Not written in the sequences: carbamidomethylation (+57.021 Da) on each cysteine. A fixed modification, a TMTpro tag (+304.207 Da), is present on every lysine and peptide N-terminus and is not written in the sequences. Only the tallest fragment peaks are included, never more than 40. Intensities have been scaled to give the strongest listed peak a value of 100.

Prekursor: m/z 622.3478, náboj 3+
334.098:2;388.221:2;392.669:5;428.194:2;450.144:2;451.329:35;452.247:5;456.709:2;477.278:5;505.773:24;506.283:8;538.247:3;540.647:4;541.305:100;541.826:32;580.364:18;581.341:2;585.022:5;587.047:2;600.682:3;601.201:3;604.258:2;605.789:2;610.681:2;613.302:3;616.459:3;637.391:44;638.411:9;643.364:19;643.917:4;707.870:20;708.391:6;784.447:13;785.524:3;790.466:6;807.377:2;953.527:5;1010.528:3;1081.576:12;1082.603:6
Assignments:
m/z 451.33: y1
m/z 580.36: y2
m/z 637.39: y3
m/z 784.45: y4
m/z 790.47: b5
m/z 953.53: b6
m/z 1010.53: b7
m/z 1081.58: b8
Sequence: ATLEAYGAFGEK
Certainty: 99%
Next best: nothing close
Elemental formula: C73[13C]14H135N15[15N]4O25
Theoretical neutral mass: 1864.0228 Da
Error: -0.6 ppm
Matched intensity: 32%
Bonds covered: 7 of 11
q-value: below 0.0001
Protein: thioredoxin-dependent peroxiredoxin (KY5_3035, A0A291Q9A3)
Position in protein: 99-110
Protein's organism: Streptomyces formicae
Neutral mass: 1864.022 Da

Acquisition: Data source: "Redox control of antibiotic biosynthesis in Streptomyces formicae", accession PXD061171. The sample comes from Streptomyces formicae. The digesting enzyme was trypsin. Peptides were fragmented with CID and the spectra were recorded on Orbitrap Eclipse.